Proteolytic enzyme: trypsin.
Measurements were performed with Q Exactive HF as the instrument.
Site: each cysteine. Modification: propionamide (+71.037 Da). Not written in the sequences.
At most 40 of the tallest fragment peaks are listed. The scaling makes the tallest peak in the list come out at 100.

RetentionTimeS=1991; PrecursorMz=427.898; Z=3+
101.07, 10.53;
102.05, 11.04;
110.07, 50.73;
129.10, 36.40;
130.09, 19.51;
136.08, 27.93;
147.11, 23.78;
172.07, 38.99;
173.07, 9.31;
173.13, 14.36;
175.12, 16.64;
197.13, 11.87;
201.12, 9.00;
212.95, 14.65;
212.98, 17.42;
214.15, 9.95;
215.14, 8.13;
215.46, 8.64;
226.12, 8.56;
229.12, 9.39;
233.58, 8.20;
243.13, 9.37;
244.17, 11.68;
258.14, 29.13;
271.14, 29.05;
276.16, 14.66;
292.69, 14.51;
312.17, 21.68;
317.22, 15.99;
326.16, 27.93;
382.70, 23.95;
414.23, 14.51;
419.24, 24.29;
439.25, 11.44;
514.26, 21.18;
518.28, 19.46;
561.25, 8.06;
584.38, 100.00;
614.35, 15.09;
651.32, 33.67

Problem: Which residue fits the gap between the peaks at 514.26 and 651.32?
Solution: Observed difference: 137.06. Matching residue: histidine (H). Residue mass: 137.06.

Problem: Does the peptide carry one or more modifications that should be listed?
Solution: No modification to report.

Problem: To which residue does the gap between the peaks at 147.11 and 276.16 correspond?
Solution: The gap is 129.05, which matches glutamate (E), residue mass 129.04.

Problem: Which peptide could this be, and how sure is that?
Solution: DREIHILEEK - near certain

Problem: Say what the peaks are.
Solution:
y1 147.11
y2 276.16
y4 518.28
b4 514.26
b5 651.32
b5 2+ 326.16
b6 2+ 382.70
b7 2+ 439.25
y1-H2O 129.10
y1-NH3 130.09
y2-H2O 258.14
E immonium 102.05
H immonium 110.07

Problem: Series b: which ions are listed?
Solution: b4, b5, b6 and b7.